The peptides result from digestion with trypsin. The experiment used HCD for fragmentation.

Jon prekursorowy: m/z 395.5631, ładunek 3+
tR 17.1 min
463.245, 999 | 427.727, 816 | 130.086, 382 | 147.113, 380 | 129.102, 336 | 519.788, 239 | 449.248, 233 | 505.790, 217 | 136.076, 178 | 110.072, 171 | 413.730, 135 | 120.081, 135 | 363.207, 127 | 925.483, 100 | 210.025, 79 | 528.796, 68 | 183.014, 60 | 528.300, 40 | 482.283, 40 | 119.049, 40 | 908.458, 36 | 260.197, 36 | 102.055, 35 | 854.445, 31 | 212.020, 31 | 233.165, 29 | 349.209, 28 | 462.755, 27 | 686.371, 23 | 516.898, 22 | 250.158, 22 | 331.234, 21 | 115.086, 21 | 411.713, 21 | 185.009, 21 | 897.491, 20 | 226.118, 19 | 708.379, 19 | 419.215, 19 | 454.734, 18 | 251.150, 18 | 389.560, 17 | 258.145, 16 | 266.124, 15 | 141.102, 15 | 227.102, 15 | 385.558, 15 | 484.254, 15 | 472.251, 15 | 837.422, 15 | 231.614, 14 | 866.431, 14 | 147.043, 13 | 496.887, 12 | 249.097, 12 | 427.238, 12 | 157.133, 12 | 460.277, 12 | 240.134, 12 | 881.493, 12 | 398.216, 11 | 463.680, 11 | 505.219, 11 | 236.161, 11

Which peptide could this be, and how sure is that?
RRVSPEEAIK
Assignment confidence: secure, 99%

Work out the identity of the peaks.
- 102.055: imm(E)
- 129.102: y1-H2O
- 130.086: y1-NH3
- 147.113: y1
- 227.102: int. PE
- 250.158: b4++
- 260.197: y2
- 331.234: y3
- 363.207: b6++
- 389.560: parent-H2O+++
- 419.215: b7-NH3++
- 427.727: b7++
- 454.734: b8-NH3++
- 460.277: y4
- 463.245: b8++
- 482.283: b4-NH3
- 519.788: b9++
- 686.371: y6
- 708.379: b6-NH3
- 837.422: b7-NH3
- 854.445: b7
- 897.491: a8
- 908.458: b8-NH3
- 925.483: b8

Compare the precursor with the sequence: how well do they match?
Referenced to the computed m/z of 395.5630, the error is +0.1 ppm.

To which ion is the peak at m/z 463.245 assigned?
The ion observed at m/z 463.245 is b8++. It represents the first 8 residues (RRVSPEEA), charge 2+.